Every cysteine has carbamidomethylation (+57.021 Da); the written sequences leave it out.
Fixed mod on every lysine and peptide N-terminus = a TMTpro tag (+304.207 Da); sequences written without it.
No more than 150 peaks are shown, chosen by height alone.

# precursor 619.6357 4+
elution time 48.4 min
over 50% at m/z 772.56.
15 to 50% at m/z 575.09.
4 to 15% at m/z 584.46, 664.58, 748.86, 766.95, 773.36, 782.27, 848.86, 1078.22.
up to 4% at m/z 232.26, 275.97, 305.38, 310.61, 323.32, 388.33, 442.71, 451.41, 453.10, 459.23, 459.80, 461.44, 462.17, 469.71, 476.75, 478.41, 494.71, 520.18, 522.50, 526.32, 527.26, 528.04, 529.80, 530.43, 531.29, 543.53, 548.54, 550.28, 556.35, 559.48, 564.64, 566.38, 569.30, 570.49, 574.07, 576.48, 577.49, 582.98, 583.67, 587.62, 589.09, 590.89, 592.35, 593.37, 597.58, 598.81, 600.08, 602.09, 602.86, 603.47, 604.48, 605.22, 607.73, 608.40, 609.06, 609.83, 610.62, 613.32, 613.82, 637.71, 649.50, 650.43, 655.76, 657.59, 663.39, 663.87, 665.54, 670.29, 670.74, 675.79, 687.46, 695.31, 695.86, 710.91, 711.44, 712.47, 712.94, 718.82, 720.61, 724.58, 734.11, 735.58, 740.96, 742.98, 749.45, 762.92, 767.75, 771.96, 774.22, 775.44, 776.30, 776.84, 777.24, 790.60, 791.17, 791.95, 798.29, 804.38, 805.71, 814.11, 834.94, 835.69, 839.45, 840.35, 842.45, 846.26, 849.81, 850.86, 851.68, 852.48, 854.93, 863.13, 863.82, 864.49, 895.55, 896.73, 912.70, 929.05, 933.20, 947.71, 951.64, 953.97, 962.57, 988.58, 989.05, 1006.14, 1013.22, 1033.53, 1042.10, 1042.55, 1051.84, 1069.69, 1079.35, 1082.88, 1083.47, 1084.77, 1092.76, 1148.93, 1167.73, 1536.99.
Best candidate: SNNFQKPKPAK (probable, 90%)
Mods: only the fixed ones | Explained intensity: 15% | Bond coverage: 3 of 10 | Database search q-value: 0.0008 | Precursor neutral mass: 2474.514 Da
Fragment matches: y5++ = 575.09 | b6++ = 664.58 | y6-H2O++ = 782.27 | y6++ = 791.17 | y1 = 451.41

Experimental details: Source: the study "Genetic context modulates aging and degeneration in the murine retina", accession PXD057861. Species sampled: Mus musculus. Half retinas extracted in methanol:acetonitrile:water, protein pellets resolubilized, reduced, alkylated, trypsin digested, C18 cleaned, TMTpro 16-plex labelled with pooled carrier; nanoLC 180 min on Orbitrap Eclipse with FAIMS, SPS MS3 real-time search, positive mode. Sample conditions: material: retina; mixed conditions: nine mouse strains at 4, 12 and 18 months, both sexes, plus pooled carrier channel. Proteolytic enzyme: trypsin. Instrument: Orbitrap Eclipse (fragmentation by CID). The fragment scans are low resolution (about ±0.5 m/z).